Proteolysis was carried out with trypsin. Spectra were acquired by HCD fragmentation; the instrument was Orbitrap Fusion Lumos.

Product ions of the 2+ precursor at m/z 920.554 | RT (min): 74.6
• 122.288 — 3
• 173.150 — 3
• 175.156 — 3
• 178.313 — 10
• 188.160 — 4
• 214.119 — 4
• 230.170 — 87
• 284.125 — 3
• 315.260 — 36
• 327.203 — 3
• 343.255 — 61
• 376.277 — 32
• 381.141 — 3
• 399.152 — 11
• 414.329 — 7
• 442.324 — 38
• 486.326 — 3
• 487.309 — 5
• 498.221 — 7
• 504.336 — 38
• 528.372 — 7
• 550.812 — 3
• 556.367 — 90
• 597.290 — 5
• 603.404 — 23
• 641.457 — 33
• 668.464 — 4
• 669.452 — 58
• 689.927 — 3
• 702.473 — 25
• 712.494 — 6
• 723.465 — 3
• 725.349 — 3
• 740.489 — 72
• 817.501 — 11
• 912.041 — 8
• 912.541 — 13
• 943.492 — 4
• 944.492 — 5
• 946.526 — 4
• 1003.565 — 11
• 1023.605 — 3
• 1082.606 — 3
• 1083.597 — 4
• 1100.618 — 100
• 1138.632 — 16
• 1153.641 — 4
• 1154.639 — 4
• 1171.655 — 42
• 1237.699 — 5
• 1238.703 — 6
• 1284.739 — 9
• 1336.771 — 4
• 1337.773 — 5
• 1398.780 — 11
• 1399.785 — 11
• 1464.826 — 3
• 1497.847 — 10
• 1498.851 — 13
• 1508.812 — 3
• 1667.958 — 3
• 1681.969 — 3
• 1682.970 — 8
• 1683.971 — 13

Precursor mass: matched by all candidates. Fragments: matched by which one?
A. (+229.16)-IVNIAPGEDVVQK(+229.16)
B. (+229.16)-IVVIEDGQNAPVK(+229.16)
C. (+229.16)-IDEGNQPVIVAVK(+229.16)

Select A ((+229.16)-IVNIAPGEDVVQK(+229.16)).

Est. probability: 0.99
Fragment ions:
214.119  internal VN
230.170  whole tag
284.125  internal PGE
315.260  a1
327.203  internal VNI
343.255  b1
376.277  y1
399.152  internal PGED
414.329  a2
442.324  b2
486.326  y2-18
487.309  y2-17
498.221  internal PGEDV
504.336  y2
528.372  a3
550.812  y8^2
556.367  b3
597.290  internal PGEDVV
603.404  y3
641.457  a4
669.452  b4
702.473  y4
712.494  a5
723.465  b5-17
740.489  b5
817.501  y5
912.041  precursor-17^2
912.541  precursor-17^2 13C
1003.565  y7
1023.605  b8
1082.606  y8-18
1083.597  y8-17
1100.618  y8
1138.632  b9
1153.641  y9-18
1154.639  y9-18 13C
1171.655  y9
1237.699  b10
1238.703  b10 13C
1284.739  y10
1336.771  b11
1337.773  b11 13C
1398.780  y11
1399.785  y11 13C
1464.826  b12
1497.847  y12
1498.851  y12 13C